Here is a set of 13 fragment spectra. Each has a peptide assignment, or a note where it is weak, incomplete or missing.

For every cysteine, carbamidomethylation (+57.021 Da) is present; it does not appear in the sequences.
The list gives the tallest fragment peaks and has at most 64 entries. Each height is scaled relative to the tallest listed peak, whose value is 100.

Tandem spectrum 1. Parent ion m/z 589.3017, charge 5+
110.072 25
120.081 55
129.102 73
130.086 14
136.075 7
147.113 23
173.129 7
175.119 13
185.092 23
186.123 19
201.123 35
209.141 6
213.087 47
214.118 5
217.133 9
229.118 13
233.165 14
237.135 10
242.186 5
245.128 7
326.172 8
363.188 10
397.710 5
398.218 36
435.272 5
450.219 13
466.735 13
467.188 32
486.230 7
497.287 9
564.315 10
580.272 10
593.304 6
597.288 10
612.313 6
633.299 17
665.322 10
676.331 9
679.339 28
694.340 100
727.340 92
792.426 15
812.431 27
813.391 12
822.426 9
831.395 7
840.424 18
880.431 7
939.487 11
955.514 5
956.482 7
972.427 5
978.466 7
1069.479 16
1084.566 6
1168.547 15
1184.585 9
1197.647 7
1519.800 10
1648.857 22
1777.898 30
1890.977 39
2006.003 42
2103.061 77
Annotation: none
Proposed sequence: unidentified

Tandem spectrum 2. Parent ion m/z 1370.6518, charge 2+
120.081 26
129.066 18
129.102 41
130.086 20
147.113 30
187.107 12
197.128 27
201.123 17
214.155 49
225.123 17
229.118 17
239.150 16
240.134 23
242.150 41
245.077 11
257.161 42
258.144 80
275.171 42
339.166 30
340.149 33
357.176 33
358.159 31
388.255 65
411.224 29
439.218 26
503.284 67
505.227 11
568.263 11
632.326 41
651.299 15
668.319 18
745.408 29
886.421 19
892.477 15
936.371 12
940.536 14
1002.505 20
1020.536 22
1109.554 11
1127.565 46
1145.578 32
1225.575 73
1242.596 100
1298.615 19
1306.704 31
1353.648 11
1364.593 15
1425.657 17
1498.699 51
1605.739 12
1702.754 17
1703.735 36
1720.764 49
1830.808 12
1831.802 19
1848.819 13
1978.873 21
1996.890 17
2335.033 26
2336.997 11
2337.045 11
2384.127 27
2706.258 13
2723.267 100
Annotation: y1 +K (147.113), y2 +Q (275.171), y3 +L (388.255), y4 +D (503.284), y5 +E (632.326), y6 +L (745.408), y7 +F (892.477), y8 +Q (1020.536), y10 +YD (1298.615), y12 +AE (1498.699), y20 (2384.127), b2 +QI (242.150), b3 +D (357.176), b10 (1127.565), b11 +N[Deamidated] (1242.596), b14 +AEY (1605.739), b15 +D (1720.764), b16 +Q (1848.819), y1-H2O (129.102), y1-NH3 (130.086), y2-H2O (257.161), y2-NH3 (258.144), b2-NH3 (225.123), b3-H2O (339.166), b3-NH3 (340.149), b4-NH3 (439.218), b5-NH3 (568.263), b6-H2O (668.319), b10-H2O (1109.554), b11-NH3 (1225.575), b13-NH3 (1425.657), b15-H2O (1702.754), b15-NH3 (1703.735), b16-H2O (1830.808), b16-NH3 (1831.802), b17-NH3 (1978.873), b20-H2O (2335.033), a2 (214.155), TV internal (201.123), ID internal (229.118), ED internal (245.077), LED internal (358.159), FLED internal (505.227), imm F (120.081)
Proposed sequence: QIDVETVGERN[Deamidated]AEYDQFLEDLQK
Estimated probability: 98%

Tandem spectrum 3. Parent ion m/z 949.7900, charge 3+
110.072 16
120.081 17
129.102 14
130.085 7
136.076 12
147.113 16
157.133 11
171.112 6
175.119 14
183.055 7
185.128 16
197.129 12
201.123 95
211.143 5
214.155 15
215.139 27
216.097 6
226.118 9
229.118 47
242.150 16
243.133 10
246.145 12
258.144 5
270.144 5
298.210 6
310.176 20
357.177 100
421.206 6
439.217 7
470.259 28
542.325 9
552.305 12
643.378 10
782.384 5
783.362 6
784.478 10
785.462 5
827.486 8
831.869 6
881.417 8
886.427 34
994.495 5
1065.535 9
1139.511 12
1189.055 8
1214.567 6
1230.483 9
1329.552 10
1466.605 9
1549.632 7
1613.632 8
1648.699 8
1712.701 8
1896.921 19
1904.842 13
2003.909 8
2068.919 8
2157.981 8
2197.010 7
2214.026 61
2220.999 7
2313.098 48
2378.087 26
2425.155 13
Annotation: y1 +K (147.113), y2 +Y (310.176), y3 +E (439.217), y4 +L (552.305), y18 (2220.999), y19²⁺ +G (1139.511), y20²⁺ +V (1189.055), b2 +DI (229.118), b3 +Q (357.177), b4 +I (470.259), y1-H2O (129.102), y1-NH3 (130.085), y3-H2O (421.206), y19-CH4SO (2214.026), y20-CH4SO (2313.098), a2 (201.123), imm H (110.072), imm Y (136.076)
Proposed sequence: DIQIVGGEENEEVRDDVHM[Oxidation]ILEYK at M+1
Estimated probability: 90%

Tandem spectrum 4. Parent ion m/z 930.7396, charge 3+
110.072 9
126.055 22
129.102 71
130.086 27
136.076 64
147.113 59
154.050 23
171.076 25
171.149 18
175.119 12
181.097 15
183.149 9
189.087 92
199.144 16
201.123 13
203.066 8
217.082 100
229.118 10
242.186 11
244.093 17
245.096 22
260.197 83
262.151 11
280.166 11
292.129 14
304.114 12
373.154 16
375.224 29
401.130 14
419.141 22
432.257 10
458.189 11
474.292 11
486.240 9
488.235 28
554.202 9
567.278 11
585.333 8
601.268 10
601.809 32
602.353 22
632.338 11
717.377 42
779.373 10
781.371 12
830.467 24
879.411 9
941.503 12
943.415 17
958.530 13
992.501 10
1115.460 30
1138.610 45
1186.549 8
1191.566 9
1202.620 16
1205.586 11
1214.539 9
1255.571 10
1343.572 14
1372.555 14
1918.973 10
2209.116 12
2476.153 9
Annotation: y1 +K (147.113), y2 +I (260.197), y3 +D (375.224), y4 +V (474.292), y5 +Q (602.353), y6 +D (717.377), y7 +I (830.467), y8 +Q (958.530), y10 +PM[Oxidation] (1202.620), y10²⁺ (601.809), y19²⁺ (1186.549), b2 +SE (217.082), b3 +S (304.114), b4 +D (419.141), y1-H2O (129.102), y1-NH3 (130.086), y2-H2O (242.186), y8-NH3 (941.503), y10-CH4SO (1138.610), y21-H3PO4 (2476.153), y22-NH3²⁺ (1343.572), b4-H2O (401.130), a2 (189.087), ID-CO internal (201.123), SD internal (203.066), ID internal (229.118), QD internal (244.093), PM[Oxidation] internal (245.096), YQ internal (292.129), PM[Oxidation]Q internal (373.154), DQVD internal (458.189), PM[Oxidation]QI internal (486.240), PM[Oxidation]QID internal (601.268), imm Y (136.076)
Proposed sequence: SESDYQDS[Phospho]PIKEEPM[Oxidation]QIDQVDIK
Estimated probability: 75%

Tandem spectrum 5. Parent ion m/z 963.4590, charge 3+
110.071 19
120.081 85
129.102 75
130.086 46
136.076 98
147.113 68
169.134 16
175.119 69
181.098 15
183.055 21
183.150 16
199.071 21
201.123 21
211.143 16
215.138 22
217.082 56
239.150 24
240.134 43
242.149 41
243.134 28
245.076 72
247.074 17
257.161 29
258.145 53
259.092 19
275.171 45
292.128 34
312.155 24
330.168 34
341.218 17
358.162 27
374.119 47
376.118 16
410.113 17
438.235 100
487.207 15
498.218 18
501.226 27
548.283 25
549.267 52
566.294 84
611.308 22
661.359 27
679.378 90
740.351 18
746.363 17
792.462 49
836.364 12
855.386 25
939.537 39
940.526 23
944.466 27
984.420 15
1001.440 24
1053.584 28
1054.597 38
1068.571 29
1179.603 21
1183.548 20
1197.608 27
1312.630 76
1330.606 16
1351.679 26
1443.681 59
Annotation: y1 +K (147.113), y2 +Q (275.171), y3 +Y (438.235), y4 +Q (566.294), y5 +L (679.378), y6 +L (792.462), y7 +F (939.537), y8 +E (1068.571), y9 +E (1197.608), y10 +D (1312.630), b2 +QK (257.161), b8 (1001.440), b8²⁺ (501.226), b11 +LSE (1330.606), b12 +L (1443.681), y1-H2O (129.102), y1-NH3 (130.086), y2-NH3 (258.145), y4-H2O (548.283), y4-NH3 (549.267), y9-H2O (1179.603), b2-H2O (239.150), b2-NH3 (240.134), b2-H2O²⁺ (120.081), b4-NH3 (498.218), b5-NH3 (611.308), b6-NH3 (740.351), b8-NH3 (984.420), b10-H2O (1183.548), SE-H2O internal (199.071), LS internal (201.123), EI-CO internal (215.138), SE internal (217.082), LQ internal (242.149), EI internal (243.134), ED internal (245.076), MD internal (247.074), EE internal (259.092), QY internal (292.128), ELS-H2O internal (312.155), ELS internal (330.168), IED internal (358.162), EDE internal (374.119), MDE internal (376.118), EIED internal (487.207), imm Y (136.076)
Proposed sequence: QKEEIEDELSELMDEEFLLQYQK at M+2
Estimated probability: 99%

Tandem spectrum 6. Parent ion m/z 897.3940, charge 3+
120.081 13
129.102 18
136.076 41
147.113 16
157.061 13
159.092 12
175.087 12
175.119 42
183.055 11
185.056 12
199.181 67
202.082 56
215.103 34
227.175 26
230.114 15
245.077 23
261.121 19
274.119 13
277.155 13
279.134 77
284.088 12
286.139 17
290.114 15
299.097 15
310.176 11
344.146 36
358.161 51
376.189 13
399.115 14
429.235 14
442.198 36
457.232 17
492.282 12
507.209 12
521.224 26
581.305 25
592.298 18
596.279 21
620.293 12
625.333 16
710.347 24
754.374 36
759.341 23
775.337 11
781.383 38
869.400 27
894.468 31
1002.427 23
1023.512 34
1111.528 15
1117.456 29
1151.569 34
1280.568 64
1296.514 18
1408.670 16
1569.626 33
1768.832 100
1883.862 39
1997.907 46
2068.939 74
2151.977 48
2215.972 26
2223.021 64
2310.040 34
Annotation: y1 +R (175.119), y5 (625.333), y6 +E (754.374), y7 +D (869.400), y9 +EI (1111.528), y15 (1768.832), y16 +N[Deamidated] (1883.862), y17 +N (1997.907), y18 +A (2068.939), y19 +M[Oxidation] (2215.972), b2 +SN (202.082), y19-CH4SO (2151.977), y20-CH4SO (2223.021), y21-CH4SO (2310.040), b2-NH3 (185.056), b3-NH3 (299.097), VED internal (344.146), DEI internal (358.161), imm Y (136.076)
Proposed sequence: SNNSAM[Oxidation]ANN[Deamidated]GTRVEDEIDESLYSR at M+1
Estimated probability: 80%
Also possible: SNNSAM[Oxidation]AN[Deamidated]NGTRVEDEIDESLYSR at M+1 (confidence 5%)

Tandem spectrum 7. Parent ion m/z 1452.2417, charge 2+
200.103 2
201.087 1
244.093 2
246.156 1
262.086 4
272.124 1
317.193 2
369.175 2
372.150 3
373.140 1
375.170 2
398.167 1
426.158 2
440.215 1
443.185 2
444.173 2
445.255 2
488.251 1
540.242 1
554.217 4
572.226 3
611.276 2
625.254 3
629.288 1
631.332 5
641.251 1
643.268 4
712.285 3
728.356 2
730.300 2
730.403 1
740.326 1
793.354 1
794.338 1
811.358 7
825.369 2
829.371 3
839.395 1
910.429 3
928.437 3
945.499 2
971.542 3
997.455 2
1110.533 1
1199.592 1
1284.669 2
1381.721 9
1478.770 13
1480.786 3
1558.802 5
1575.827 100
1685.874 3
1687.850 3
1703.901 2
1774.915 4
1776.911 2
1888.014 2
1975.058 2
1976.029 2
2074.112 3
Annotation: y2 +AR (246.156), y3 +A (317.193), y4 +Q (445.255), y5 +W (631.332), y6 +V (730.403), y8 +QL (971.542), y11 +PSE (1284.669), y12 +P (1381.721), y13 +P (1478.770), y14 +P (1575.827), y15 +Q (1703.901), y16 +A (1774.915), y17 +L (1888.014), y19 +VS (2074.112), b2 +AE (201.087), b3 +A (272.124), b5 +GD (444.173), b6 +Q (572.226), b7 +A (643.268), b8 +S (730.300), b9 +V (829.371), b10 +V (928.437), b13 +SLA (1199.592), y14-NH3 (1558.802), y15-H2O (1685.874), b5-H2O (426.158), b6-H2O (554.217), b7-H2O (625.254), b8-H2O (712.285), b9-H2O (811.358), b10-H2O (910.429), b11-H2O (997.455), b12-H2O (1110.533), QA internal (200.103), DQ internal (244.093), AGDQ internal (372.150)
Proposed sequence: AEAGDQASVVSLAQPPPPSEQLVWQAAR at M+1
Estimated probability: 99%

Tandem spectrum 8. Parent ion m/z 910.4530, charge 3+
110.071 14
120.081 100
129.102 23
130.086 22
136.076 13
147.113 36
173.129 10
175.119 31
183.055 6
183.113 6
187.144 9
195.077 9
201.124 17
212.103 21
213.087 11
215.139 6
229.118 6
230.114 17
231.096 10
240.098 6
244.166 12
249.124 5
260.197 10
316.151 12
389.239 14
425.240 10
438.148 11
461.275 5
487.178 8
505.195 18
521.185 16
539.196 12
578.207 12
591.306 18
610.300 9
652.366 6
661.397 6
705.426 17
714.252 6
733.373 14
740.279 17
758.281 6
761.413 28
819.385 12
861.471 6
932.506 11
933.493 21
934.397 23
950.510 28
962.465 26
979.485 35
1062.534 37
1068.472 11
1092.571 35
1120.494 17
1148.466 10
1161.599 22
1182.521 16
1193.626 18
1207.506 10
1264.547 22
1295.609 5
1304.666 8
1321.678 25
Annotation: y1 +R (175.119), y5 (591.306), y7 +GL (761.413), y8 +W[Dioxidation] (979.485), y9 +L (1092.571), y10 +T (1193.626), y11 +Q (1321.678), b2 +NP (212.103), b10 (1182.521), b11 +L (1295.609), b14²⁺ +IQT (819.385), y8-NH3 (962.465), y11-NH3 (1304.666), b2-NH3 (195.077), imm H (110.071), imm Y (136.076)
Proposed sequence: NPNNYLDHVDLIQTLW[Dioxidation]GLSSLER
Estimated probability: 40%

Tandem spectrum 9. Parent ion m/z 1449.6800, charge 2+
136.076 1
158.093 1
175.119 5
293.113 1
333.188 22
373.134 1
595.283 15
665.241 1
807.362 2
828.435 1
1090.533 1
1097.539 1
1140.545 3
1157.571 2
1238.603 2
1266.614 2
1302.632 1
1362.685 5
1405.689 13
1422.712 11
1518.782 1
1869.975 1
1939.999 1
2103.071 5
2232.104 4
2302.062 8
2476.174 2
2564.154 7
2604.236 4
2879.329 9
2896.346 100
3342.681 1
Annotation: y1 +R (175.119), y3 +AS (333.188), y5 +FD (595.283), y7 +PD (807.362), y10 +PPR (1157.571), y13 +PPA (1422.712), y18 (1939.999), y19 +Y (2103.071), y20 +E (2232.104), y23 +ENE (2604.236), y23²⁺ (1302.632), b2 +YE (293.113), b5 +ENE (665.241), b20 (2302.062), b22 +FD (2564.154), y1-NH3 (158.093), y10-NH3 (1140.545), y13-NH3 (1405.689), y14-NH3 (1518.782), p (2896.346), EEN internal (373.134), imm Y (136.076)
Proposed sequence: YEENEEYAGYIIPPAPPRPDFDASR at M+2
Estimated probability: 90%

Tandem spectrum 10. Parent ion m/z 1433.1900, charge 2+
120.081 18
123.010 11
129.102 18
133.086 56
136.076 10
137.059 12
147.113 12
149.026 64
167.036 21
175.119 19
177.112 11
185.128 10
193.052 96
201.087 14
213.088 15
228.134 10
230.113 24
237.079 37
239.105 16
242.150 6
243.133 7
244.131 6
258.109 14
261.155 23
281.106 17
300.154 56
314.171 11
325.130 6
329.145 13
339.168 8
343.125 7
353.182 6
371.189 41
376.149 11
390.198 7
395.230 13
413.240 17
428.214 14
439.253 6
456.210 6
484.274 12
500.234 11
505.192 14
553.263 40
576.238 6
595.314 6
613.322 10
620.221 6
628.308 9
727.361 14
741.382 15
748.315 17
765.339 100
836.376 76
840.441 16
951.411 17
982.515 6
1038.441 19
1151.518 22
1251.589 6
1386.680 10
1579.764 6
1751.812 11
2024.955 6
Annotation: y1 +K (147.113), y2 +N (261.155), y3 +E (390.198), y4 +Y (553.263), y6 +PD (765.339), y7 +A (836.376), y8 +D (951.411), y9 +S (1038.441), y10 +L (1151.518), y14 (1579.764), y16 +TA (1751.812), y19 +AAM (2024.955), b3 +LGE (300.154), b4 +L (413.240), b5 +A (484.274), b6 +E (613.322), b7 +Q (741.382), b8 +V (840.441), b10 +AA (982.515), y1-H2O (129.102), y2-NH3 (244.131), y6-NH3 (748.315), b4-H2O (395.230), b6-H2O (595.314), LA internal (185.128), AE internal (201.087), PD internal (213.088), QV internal (228.134), EQ-CO internal (230.113), VAA internal (242.150), EL internal (243.133), EQ internal (258.109), ELA internal (314.171), AEQ internal (329.145), GELA internal (371.189), PDY internal (376.149), AEQV internal (428.214), PDYE internal (505.192), imm Y (136.076)
Proposed sequence: LGELAEQVAAMTASLEVLSDAPDYENK at M+1
Estimated probability: 90%

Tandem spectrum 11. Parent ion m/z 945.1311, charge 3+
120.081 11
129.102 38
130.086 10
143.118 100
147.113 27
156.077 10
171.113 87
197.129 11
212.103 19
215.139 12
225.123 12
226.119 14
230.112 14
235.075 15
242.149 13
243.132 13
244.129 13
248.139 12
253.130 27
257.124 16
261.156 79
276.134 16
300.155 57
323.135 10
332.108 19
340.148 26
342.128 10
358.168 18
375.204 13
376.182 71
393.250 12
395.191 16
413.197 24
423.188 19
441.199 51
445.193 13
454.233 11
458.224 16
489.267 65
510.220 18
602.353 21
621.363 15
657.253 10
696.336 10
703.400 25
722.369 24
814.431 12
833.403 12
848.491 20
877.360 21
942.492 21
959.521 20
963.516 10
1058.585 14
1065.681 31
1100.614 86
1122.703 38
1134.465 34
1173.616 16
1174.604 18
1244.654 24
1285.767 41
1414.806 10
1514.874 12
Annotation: y1 +K (147.113), y2 +N (261.156), y3 +D (376.182), y4 +I (489.267), y5 +I (602.353), y6 +T (703.400), y8 +QQ (959.521), y9 +V (1058.585), y10 +D (1173.616), y11 +A (1244.654), b2 +GL (171.113), b3 +E (300.155), b8 (877.360), b10 +EQ (1134.465), y1-H2O (129.102), y1-NH3 (130.086), y2-NH3 (244.129), y3-H2O (358.168), y7-NH3 (814.431), y8-NH3 (942.492), a2 (143.118), TI-H2O internal (197.129), PN internal (212.103), TI internal (215.139), LE-H2O internal (225.123), QT internal (230.112), QL internal (242.149), LE internal (243.132), QQ internal (257.124), PNNEQL internal (696.336)
Proposed sequence: GLELDPNNEQLATGLADVQQTIIDNK with an aluminium ion in place of three protons (+23.958 Da); the site is not settled
Estimated probability: 90%

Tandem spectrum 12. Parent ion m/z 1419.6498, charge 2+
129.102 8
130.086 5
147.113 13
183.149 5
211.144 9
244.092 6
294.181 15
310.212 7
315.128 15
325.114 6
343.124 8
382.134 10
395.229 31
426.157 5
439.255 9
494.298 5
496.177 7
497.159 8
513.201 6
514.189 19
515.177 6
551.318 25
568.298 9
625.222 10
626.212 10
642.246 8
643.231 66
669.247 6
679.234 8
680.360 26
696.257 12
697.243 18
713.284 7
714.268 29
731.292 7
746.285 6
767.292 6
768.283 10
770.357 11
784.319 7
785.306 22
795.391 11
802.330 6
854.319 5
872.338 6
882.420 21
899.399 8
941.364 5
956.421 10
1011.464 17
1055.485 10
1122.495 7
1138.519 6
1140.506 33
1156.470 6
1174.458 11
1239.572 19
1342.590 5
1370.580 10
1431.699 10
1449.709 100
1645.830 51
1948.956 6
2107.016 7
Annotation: y1 +K (147.113), y2 +F (294.181), y3 +T (395.229), y4 +V (494.298), y5 +G (551.318), y6 +E (680.360), y7 +D (795.391), y8 +S (882.420), y9 +E (1011.464), y10 +E (1140.506), y11 +V (1239.572), y13 +PL (1449.709), y15 +PV (1645.830), y20 (2107.016), b8 (731.292), b9 +A (802.330), y1-H2O (129.102), y1-NH3 (130.086), y10-H2O (1122.495), y13-H2O (1431.699), b4-NH3 (343.124), b6-H2O (513.201), b6-NH3 (514.189), b7-H2O (642.246), b7-NH3 (643.231), b8-H2O (713.284), b8-NH3 (714.268), b9-H2O (784.319), b9-NH3 (785.306), b10-NH3 (872.338), b13-H2O (1174.458), b15-H2O (1370.580), PL-CO internal (183.149), PL internal (211.144), NE internal (244.092), VPL internal (310.212), NEA internal (315.128), PLVE internal (439.255), PLVEE internal (568.298)
Proposed sequence: QSGSGNEAASSSEPVPLVEESDEGVTFK at M+1
Estimated probability: 99%

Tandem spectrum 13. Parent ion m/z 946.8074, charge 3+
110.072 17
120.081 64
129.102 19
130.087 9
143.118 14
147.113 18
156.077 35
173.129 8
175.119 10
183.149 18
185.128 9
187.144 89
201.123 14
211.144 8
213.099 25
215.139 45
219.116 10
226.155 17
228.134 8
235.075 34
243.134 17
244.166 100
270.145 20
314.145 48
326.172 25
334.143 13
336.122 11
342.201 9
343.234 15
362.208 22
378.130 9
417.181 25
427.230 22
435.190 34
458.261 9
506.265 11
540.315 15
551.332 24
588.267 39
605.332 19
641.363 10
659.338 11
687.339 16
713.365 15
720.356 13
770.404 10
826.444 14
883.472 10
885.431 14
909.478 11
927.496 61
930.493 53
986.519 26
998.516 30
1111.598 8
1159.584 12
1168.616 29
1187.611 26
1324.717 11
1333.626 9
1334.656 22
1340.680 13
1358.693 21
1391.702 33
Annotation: y1 +K (147.113), y2 +P (244.166), y3 +V (343.234), y4 +D (458.261), y5 +F (605.332), y6 +D (720.356), y8 +PI (930.493), y12 (1333.626), b2 +TI (215.139), b3 +F (362.208), b7 (826.444), b8 +T (927.496), b10 +PY (1187.611), b12 +FG (1391.702), y1-H2O (129.102), y1-NH3 (130.087), y2-H2O (226.155), b8-H2O (909.478), a2 (187.144), IS-CO internal (173.129), PI-CO internal (183.149), IS internal (201.123), PI internal (211.144), PID internal (326.172), DFD internal (378.130), PIDFD internal (588.267), PIDFDV internal (687.339), imm H (110.072), imm F (120.081)
Proposed sequence: TIFVLDHTPYFGISSDNPIDFDVPK at M+1
Estimated probability: 99%

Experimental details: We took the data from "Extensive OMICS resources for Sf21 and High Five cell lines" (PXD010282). The study's record names Spodoptera frugiperda and Trichoplusia ni. Proteins were proteolysed with trypsin. Fragment m/z values are singly charged equivalents where a charge could be assigned, and as recorded otherwise.